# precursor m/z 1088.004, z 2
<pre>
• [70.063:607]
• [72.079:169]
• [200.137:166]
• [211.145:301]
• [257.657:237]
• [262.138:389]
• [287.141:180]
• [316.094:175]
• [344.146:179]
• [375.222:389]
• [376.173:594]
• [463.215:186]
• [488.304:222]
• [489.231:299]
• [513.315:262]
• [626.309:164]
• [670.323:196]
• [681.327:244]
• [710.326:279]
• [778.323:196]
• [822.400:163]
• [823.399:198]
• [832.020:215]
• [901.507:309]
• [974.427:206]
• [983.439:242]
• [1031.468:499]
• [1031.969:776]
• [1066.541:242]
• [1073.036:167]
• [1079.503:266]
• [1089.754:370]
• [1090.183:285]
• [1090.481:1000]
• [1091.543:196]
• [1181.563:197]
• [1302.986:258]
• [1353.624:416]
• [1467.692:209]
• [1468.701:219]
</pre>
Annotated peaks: 262.138 y2 +DK, 375.222 y3 +L, 488.304 y4 +L, 1066.541 y9, 1181.563 y10 +D, 1353.624 y12 +GD, 1031.468 y18(2+), 211.145 b2 +IP, 489.231 b4 +YD, 822.400 b7 +GYL, 974.427 y17-NH3(2+), 1079.503 precursor-NH3(2+), 70.063 P immonium, 1031.969 y18(2+) 13C
Sequence: IPYDGYLGDDFDTTNLLDK - confident, 99%
Molecular formula: C98H143N21O35
Intensity explained: 42%
Bond coverage: 9 of 18
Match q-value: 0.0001
Protein: Diaminobutyrate--2-oxoglutarate transaminase (ectB, G4T4A3)
Organism: Methylotuvimicrobium alcaliphilum
Order not shown by the fragments: Y3-D4, G5-L7, G8-D9, F11-N15, D18-K19

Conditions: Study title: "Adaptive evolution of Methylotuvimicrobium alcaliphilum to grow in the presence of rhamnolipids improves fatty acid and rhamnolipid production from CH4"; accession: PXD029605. Sampled organism(s): Methylotuvimicrobium alcaliphilum 20Z. Conditions of this sample: material: cells; medium: Pi medium with methane. For digestion, trypsin was used. The mass spectrometer used for acquisition was 6550 iFunnel Q-TOF LC/MS.